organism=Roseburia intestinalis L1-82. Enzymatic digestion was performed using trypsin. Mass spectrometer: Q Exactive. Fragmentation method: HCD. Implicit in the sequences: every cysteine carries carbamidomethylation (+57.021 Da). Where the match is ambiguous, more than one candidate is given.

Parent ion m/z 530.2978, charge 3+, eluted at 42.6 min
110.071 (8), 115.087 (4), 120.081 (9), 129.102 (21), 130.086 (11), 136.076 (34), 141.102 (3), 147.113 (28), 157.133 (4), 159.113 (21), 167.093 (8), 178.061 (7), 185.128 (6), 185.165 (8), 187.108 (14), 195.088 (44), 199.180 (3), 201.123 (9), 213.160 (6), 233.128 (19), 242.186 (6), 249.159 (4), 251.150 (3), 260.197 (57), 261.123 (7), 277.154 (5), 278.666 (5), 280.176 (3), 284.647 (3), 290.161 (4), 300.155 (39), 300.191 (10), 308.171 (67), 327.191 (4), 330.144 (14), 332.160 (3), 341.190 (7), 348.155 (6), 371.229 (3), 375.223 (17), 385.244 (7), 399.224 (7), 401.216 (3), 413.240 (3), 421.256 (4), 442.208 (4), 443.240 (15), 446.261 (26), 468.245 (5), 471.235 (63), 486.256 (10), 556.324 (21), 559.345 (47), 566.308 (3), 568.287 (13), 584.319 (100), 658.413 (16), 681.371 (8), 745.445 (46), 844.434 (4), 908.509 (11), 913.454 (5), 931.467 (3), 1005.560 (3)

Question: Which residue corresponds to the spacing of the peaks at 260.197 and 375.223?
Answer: The interval measures 115.026 and matches aspartate (D), residue mass 115.027.

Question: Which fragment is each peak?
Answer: y1 = 147.11, y2 = 260.20, y3 = 375.22, y4 = 446.26, y5 = 559.35, y5(2+) = 280.18, y6 = 658.41, y7 = 745.45, y8 = 908.51, y9 = 1005.56, b2 = 195.09, b3 = 308.17, b4 = 471.24, b5 = 584.32, b6 = 681.37, b6(2+) = 341.19, b7 = 844.43, b8 = 931.47, y1-H2O = 129.10, y1-NH3 = 130.09, y2-H2O = 242.19, b3-H2O = 290.16, b5-H2O = 566.31, b8-H2O = 913.45, a2 = 167.09, a4 = 443.24, a5 = 556.32, internal LA-CO = 157.13, internal SV-CO = 159.11, internal LA = 185.13, internal VL-CO = 185.17, internal SV = 187.11, internal VL = 213.16, internal PY-CO = 233.13, internal LY-CO = 249.16, internal HL = 251.15, internal PY = 261.12, internal LY = 277.15, internal LAD = 300.16, internal SVL = 300.19, internal PYS-H2O = 330.14, internal PYS = 348.16, internal SVLA = 371.23, internal VLAD = 399.22, internal LADI = 413.24, immonium H = 110.07, immonium Y = 136.08

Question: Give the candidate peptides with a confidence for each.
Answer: GHLYIPYSVLADIK, probability 99%

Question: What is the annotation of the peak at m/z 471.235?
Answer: It is b4 at m/z 471.235: the first 4 residues (GHLY), charge 1+.

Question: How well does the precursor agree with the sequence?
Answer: The calculated m/z is 530.2960, so the error is +3.5 ppm.